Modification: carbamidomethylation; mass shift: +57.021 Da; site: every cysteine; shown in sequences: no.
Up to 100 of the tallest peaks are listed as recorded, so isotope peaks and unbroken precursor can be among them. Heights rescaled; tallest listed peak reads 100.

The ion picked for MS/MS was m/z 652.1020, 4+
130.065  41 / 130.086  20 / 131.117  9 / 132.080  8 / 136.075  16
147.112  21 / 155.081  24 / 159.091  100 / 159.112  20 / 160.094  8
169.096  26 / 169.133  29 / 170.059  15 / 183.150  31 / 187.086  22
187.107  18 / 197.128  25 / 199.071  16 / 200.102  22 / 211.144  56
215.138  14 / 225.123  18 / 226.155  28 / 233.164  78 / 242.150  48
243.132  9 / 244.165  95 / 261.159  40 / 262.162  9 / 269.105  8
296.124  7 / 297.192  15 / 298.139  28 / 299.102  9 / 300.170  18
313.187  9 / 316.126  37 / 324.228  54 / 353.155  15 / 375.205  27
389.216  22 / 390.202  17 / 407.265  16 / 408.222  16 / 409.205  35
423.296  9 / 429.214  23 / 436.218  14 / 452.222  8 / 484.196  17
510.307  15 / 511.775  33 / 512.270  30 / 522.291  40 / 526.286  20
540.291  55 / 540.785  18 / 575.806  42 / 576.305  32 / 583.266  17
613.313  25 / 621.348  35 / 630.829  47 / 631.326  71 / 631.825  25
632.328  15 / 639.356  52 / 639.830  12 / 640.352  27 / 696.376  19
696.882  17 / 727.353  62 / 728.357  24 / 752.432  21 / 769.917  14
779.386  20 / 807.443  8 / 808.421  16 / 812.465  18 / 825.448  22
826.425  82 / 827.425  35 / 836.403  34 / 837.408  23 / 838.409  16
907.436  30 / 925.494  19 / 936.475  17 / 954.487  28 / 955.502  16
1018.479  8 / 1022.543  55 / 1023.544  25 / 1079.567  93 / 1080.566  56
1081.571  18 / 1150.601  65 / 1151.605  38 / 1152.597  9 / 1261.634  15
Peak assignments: {"147.112": "y1 +K", "244.165": "y2 +P", "375.205": "y3 +M", "512.270": "y4 +H", "613.313": "y5 +T", "727.353": "y6 +N", "826.425": "y7 +V", "925.494": "y8 +V", "1022.543": "y9 +P", "511.775": "y9^2", "1079.567": "y10 +G", "540.291": "y10^2", "1150.601": "y11 +A", "575.806": "y11^2", "639.830": "y12^2 +Q", "696.376": "y13^2 +L", "769.917": "y14^2 +F", "187.107": "b2 +VS", "526.286": "b5 +EPL", "825.448": "b7 +LW", "954.487": "b8 +E", "130.086": "y1-17", "226.155": "y2-18", "808.421": "y7-18", "1261.634": "y12-17", "630.829": "y12-18^2", "631.326": "y12-17^2", "169.096": "b2-18", "298.139": "b3-18", "807.443": "b7-18", "936.475": "b8-18", "159.112": "a2", "155.081": "internal GP", "169.133": "internal PV-28", "183.150": "internal PL-28", "197.128": "internal PV", "200.102": "internal QA", "211.144": "internal PL", "215.138": "internal EL-28", "225.123": "internal EL-18", "233.164": "internal LF-28", "242.150": "internal LQ", "243.132": "internal EL", "261.159": "internal LF", "269.105": "internal HM", "300.170": "internal LW", "313.187": "internal LQA", "316.126": "internal WE", "324.228": "internal PLL", "353.155": "internal NTH", "389.216": "internal FLQ", "390.202": "internal ELF", "429.214": "internal LWE", "452.222": "internal VNTH", "484.196": "internal NTHM", "510.307": "internal PLLW", "752.432": "internal PLLWEL", "159.091": "immonium W", "160.094": "immonium W M+1", "262.162": "internal LF M+1", "576.305": "y11^2 M+1", "631.825": "y12-17^2 M+1", "632.328": "y12-17^2 M+2", "696.882": "y13^2 M+1", "728.357": "y6 M+1", "827.425": "y7 M+1", "1023.544": "y9 M+1", "1080.566": "y10 M+1", "1081.571": "y10 M+2", "1151.605": "y11 M+1"}
Sequence: VSEPLLWELFLQAGPVVNTHMPK
Conf.: very high
Alternatives: -
PTMs: none
Molecular formula: C122H189N29O32S
Calculated monoisotopic mass: 2604.3774 Da
Precursor mass error: +0.6 ppm
Backbone bonds with an ion: 18 of 22
Neutral mass: 2604.379 Da

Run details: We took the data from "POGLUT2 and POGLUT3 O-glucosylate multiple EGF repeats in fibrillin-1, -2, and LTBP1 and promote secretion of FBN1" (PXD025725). This sample is of Homo sapiens origin. Experimental condition: strain: HEK293T; material: recombinant protein purified from conditioned medium; genotype: wild type; protein: FBN1 N-terminal fragment. Cleaved with trypsin. Note that the data were acquired on Q Exactive with HCD fragmentation.